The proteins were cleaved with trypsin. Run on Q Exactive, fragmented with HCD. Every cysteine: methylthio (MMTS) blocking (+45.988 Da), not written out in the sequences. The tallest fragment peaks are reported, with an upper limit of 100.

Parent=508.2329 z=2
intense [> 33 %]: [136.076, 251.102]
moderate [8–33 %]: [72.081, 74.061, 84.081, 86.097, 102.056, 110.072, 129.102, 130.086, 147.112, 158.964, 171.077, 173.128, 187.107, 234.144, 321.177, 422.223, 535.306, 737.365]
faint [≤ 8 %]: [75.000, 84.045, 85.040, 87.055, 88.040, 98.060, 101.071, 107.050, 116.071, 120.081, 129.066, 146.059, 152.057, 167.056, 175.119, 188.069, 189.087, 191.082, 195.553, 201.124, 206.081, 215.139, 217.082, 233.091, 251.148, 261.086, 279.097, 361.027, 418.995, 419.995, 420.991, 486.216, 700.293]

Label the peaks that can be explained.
{"y1 +K": 147.112, "y2 +S": 234.144, "y3 +S": 321.177, "y4 +T": 422.223, "y5 +I": 535.306, "y7 +SD": 737.365, "b2 +DY": 279.097, "y1-18": 129.102, "y1-17": 130.086, "b2-18": 261.086, "a1": 88.040, "a2": 251.102, "internal TS-18": 171.077, "internal TS": 189.087, "internal IT": 215.139, "T immonium": 74.061, "K-17 immonium": 84.081, "L/I immonium": 86.097, "Y immonium": 136.076}

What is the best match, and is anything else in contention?
DYSDITSSK [0.99]

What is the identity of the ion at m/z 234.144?
m/z 234.144 is assigned as y2, that is, the last 2 residues (SK), charge 1+.

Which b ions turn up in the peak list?
b2.

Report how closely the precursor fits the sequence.
Using the theoretical m/z of 508.2326, one obtains an error of +0.7 ppm.